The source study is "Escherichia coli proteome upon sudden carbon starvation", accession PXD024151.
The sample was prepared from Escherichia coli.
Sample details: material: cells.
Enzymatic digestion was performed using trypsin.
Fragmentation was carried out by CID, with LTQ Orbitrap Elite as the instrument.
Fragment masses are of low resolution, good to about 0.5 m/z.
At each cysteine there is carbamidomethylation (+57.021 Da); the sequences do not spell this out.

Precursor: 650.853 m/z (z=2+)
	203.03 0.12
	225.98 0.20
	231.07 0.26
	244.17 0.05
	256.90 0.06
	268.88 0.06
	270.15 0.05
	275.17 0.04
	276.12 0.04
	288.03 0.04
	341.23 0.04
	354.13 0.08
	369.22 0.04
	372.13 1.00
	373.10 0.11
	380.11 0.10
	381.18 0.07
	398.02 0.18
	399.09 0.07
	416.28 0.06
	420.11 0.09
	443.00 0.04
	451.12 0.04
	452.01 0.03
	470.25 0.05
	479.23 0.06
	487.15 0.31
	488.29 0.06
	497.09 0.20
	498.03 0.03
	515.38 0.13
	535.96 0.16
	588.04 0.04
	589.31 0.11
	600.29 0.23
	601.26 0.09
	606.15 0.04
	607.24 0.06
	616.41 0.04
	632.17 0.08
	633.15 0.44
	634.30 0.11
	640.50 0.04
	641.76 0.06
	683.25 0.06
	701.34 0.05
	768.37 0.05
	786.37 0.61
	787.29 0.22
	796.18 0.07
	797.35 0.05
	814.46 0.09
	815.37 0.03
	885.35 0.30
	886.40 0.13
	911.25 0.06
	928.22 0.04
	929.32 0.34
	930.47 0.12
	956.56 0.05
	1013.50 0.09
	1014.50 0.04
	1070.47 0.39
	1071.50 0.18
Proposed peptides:
  TEGGAVWLDPKK (confidence 99%)
Molecular formula: C59H93N15O18 | Share of listed intensity explained: 72% | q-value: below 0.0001 | Protein's organism: Escherichia coli | Measured neutral mass: 1299.691 Da
Fragment ions: a2 203.03; b2 231.07; b3-H2O 270.15; y2 275.17; b3 288.03; y3-H2O 354.13; y3 372.13; y3 13C 373.10; b5-H2O 398.02; y4 487.15; y4 13C 488.29; b6-H2O 497.09; b6-H2O 13C 498.03; y10++ 535.96; y5 600.29; y5 13C 601.26; precursor-H2O++ 641.76; b7-H2O 683.25; b7 701.34; y6-H2O 768.37; y6 786.37; y6 13C 787.29; b8 814.46; b8 13C 815.37; y7 885.35; y7 13C 886.40; b9-H2O 911.25; b9 929.32; b9 13C 930.47; y8 956.56; y9 1013.50; y9 13C 1014.50; y10 1070.47; y10 13C 1071.50